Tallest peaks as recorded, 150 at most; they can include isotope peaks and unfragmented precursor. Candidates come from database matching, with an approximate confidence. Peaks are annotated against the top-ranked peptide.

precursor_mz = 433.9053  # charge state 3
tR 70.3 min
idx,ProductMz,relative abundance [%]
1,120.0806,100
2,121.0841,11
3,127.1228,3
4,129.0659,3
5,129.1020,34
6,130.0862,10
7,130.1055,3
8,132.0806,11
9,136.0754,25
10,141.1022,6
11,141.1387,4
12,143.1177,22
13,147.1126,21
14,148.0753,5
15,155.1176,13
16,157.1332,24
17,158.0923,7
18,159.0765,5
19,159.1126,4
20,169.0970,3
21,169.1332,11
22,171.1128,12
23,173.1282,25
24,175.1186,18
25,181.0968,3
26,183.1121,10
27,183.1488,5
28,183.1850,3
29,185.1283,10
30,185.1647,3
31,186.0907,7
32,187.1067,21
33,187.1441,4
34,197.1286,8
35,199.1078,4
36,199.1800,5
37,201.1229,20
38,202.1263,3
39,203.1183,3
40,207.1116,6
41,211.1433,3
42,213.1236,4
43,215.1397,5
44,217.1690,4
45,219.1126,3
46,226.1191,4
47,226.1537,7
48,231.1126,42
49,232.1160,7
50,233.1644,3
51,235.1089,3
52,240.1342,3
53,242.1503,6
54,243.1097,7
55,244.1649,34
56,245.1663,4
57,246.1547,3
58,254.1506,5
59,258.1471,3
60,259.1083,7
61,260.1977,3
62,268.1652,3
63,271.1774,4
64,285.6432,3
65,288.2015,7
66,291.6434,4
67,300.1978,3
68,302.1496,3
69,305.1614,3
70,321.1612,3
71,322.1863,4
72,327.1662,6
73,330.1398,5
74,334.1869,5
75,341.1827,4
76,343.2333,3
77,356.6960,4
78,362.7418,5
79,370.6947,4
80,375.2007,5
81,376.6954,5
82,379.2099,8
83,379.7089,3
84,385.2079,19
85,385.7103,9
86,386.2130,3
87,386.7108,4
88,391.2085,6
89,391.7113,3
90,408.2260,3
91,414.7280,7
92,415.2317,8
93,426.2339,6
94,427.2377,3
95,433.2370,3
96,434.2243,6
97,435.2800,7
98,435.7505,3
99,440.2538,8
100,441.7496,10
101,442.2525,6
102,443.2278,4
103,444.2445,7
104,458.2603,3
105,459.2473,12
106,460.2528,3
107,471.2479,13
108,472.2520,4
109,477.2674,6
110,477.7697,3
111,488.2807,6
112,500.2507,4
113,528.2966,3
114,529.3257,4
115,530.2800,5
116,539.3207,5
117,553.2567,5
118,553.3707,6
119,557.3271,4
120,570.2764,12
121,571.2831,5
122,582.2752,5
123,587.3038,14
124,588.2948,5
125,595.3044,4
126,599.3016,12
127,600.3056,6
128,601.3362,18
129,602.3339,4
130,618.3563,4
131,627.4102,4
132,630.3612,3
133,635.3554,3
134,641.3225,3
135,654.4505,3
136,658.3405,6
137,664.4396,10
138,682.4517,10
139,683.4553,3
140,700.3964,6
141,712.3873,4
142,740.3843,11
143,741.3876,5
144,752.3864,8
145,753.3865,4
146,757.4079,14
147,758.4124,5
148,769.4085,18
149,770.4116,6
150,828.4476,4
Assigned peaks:
175.1186 y1 +R
288.2015 y2 +I
327.1662 b4
641.3225 b8
158.0923 y1-NH3
271.1774 y2-NH3
Peptide: [+42.0106]-AAAAAATAAAAASIR (tentative)

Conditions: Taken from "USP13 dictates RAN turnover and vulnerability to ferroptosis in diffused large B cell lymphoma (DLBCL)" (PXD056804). Sampled organism(s): Homo sapiens. Conditions of this sample: strain: HEK293T; material: cells; genotype: empty vector; medium: DMEM with 10% fetal bovine serum; time: 48 h after transfection. enzyme=trypsin. Run on Q Exactive, fragmented with HCD.